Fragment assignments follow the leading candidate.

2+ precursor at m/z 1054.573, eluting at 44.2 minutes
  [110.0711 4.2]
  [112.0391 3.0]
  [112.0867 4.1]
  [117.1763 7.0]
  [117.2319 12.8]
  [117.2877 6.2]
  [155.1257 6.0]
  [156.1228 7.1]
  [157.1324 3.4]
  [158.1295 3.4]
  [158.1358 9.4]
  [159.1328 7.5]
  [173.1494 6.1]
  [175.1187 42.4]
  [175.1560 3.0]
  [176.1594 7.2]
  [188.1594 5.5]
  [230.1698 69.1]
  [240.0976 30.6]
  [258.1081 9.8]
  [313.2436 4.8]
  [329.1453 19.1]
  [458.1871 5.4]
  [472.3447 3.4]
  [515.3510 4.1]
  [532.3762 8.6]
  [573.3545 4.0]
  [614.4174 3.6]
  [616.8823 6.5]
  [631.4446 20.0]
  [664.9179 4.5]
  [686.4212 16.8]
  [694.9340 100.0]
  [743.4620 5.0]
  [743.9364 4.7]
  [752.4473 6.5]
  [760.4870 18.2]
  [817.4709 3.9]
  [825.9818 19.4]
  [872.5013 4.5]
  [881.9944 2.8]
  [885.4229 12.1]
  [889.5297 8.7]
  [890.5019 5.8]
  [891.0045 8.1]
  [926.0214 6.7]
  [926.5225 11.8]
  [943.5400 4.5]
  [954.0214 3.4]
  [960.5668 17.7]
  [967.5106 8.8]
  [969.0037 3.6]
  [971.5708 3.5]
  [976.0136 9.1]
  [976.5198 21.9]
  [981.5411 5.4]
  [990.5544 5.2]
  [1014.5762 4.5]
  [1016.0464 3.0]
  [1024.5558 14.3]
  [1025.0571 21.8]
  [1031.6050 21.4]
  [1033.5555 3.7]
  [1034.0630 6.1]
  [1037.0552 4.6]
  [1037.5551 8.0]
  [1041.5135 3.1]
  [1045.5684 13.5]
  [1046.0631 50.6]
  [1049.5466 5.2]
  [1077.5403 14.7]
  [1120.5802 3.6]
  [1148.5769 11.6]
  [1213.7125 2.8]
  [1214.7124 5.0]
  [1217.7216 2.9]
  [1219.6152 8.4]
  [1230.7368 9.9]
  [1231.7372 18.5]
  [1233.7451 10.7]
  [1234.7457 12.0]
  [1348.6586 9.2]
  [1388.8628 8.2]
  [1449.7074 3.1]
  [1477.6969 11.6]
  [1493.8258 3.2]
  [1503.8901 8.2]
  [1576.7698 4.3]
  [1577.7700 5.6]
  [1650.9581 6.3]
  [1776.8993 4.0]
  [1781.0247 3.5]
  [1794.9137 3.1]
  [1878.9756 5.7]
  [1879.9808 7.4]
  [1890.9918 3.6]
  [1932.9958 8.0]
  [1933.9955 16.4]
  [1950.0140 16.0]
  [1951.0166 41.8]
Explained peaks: 175.1187 y1 | 532.3762 y2 | 631.4446 y3 | 760.4870 y4 | 889.5297 y5 | 960.5668 y6 | 1031.6050 y7 | 1388.8628 y8 | 694.9340 y8++ | 1503.8901 y9 | 752.4473 y9++ | 1650.9581 y10 | 825.9818 y10++ | 890.5019 y11++ | 926.0214 y12++ | 258.1081 b2 | 329.1453 b3 | 458.1871 b4 | 1077.5403 b7 | 1148.5769 b8 | 1219.6152 b9 | 1348.6586 b10 | 1477.6969 b11 | 1576.7698 b12 | 967.5106 b13++ | 515.3510 y2-NH3 | 614.4174 y3-NH3 | 743.4620 y4-NH3 | 872.5013 y5-NH3 | 943.5400 y6-NH3 | 1014.5762 y7-NH3 | 686.4212 y8-NH3++ | 743.9364 y9-NH3++ | 817.4709 y10-NH3++ | 881.9944 y11-NH3++ | 981.5411 y13-NH3++ | 240.0976 b2-H2O | 1049.5466 a7 | 1120.5802 a8 | 1449.7074 a11 | 1045.5684 prec-H2O++ | 1046.0631 prec-NH3++ | 112.0867 immonium R-NH3 | 230.1698 intact tag | 891.0045 y11++ M+1 | 926.5225 y12++ M+1 | 1577.7700 b12 M+1
Sequences that fit:
#1 [Acetyl]-SQAEFDK[TMT6plex]AAEEVK[TMT6plex]R (near certain)
PTMs: acetylation on the N-terminus, a TMT 6/10/11-plex tag on K7 and a TMT 6/10/11-plex tag on K13 | Elemental formula: C86[13C]8H152N22[15N]2O30 | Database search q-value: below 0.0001

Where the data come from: Species sampled: Mus musculus. Experimental condition: strain: C57BL/6N; sex: male and female mixed in TMT set. The digest was prepared with trypsin. These are HCD spectra acquired on Orbitrap Exploris 240.